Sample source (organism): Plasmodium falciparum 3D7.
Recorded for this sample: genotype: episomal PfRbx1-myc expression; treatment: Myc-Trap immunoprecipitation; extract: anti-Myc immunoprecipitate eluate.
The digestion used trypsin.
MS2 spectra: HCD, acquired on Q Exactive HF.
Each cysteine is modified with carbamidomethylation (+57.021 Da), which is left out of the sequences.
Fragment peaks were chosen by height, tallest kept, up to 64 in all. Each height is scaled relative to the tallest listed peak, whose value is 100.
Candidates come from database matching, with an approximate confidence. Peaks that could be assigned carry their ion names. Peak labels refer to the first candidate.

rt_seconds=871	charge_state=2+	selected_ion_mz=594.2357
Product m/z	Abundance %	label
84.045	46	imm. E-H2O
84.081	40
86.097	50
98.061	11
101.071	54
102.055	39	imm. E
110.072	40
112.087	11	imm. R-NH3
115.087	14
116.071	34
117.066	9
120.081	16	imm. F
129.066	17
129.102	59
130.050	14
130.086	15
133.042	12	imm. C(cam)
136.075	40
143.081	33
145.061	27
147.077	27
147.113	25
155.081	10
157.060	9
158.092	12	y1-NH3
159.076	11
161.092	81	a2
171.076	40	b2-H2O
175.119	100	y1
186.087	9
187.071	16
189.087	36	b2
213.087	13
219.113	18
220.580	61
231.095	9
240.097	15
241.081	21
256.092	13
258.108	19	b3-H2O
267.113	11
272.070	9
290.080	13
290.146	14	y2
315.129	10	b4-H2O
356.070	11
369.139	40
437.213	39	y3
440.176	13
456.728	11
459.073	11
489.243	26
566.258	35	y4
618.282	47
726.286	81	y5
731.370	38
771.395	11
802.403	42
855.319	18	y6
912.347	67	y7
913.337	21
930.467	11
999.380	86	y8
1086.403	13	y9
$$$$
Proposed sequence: TSSGECEFDR 99%
PTMs: only the fixed ones | Elemental formula: C46H70N14O21S | Precursor mass error: +0.7 ppm | Explained intensity: 43% | Source protein: Sortilin (PF3D7_1451800, Q8IKV8) | Location: 386-395 | Residues whose order the peaks leave open: none